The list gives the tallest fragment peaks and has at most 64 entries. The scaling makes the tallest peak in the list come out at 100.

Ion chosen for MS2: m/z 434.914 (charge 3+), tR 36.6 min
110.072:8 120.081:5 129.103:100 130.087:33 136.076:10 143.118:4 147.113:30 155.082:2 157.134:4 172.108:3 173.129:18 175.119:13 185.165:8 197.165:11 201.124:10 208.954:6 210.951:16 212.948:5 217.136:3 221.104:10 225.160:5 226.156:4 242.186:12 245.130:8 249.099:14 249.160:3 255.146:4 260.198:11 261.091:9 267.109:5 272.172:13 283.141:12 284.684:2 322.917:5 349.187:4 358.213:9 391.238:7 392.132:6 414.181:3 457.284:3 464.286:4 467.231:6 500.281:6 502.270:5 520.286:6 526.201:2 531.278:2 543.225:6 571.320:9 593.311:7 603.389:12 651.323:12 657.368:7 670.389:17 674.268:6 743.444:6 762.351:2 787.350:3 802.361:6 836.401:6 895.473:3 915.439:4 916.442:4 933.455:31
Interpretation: KLKPGQMEMLK, 99%
Bond coverage: 8 of 10
Precursor neutral mass: 1301.720 Da
Ions assigned:
* 129.103 = y1-H2O+
* 130.087 = y1-NH3+
* 147.113 = y1+
* 225.160 = b2-NH3+
* 242.186 = b2+
* 260.198 = y2+
* 283.141 = internal PGQ
* 391.238 = y3+
* 392.132 = internal MEM
* 414.181 = internal PGQM
* 467.231 = y8++
* 502.270 = y4-H2O+
* 520.286 = y4+
* 531.278 = y9++
* 543.225 = internal PGQME
* 651.323 = y5+
* 674.268 = internal PGQMEM
* 762.351 = y6-NH3+
* 836.401 = y7+
* 895.473 = b8-NH3+
* 915.439 = y8-H2O+
* 916.442 = y8-H2O+ iso1
* 933.455 = y8+

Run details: The sample analysed here came from Homo sapiens. Fragmentation by HCD.